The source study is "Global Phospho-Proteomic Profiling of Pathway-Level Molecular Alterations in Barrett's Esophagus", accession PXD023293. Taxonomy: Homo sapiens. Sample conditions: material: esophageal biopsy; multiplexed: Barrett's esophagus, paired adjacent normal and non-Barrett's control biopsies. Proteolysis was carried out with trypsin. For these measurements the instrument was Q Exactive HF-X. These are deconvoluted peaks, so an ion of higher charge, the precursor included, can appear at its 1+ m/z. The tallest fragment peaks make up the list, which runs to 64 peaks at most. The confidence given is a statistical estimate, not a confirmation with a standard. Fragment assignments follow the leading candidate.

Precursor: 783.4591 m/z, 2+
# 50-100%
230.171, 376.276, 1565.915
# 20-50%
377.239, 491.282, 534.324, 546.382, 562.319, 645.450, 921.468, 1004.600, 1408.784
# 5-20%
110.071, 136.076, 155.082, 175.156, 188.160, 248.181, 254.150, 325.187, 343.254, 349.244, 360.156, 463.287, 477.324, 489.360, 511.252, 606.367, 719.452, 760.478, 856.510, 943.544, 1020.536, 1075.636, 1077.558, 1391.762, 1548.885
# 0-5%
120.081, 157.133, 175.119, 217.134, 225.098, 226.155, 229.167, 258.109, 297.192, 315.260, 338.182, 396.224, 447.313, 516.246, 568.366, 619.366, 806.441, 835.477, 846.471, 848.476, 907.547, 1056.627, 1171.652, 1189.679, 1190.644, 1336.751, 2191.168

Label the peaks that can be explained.
376.28,y1 +K(tmt)
489.36,y2 +I
546.38,y3 +G
645.45,y4 +V
760.48,y5 +D
907.55,y6 +F
1004.60,y7 +P
1075.64,y8 +A
1189.68,y9 +N
377.24,b1 +(tmt)-F
491.28,b2 +N
562.32,b3 +A
806.44,b5 +PF
921.47,b6 +D
1020.54,b7 +V
1077.56,b8 +G
1190.64,b9 +I
349.24,a1
463.29,a2
534.32,a3
1565.92,parent
360.16,internal PFD
516.25,internal PFDVG
120.08,imm(F)
230.17,cleaved tag

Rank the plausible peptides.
{"(tmt)-FNAPFDVGIK(tmt)": "99%"}

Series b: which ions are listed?
b1, b2, b3, b5, b6, b7, b8 and b9.

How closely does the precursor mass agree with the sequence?
Theoretical m/z 783.4582; mass error +1.1 ppm.

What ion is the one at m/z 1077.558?
The peak at m/z 1077.558 belongs to b8, i.e. the first 8 residues (FNAPFDVG), charge 1+.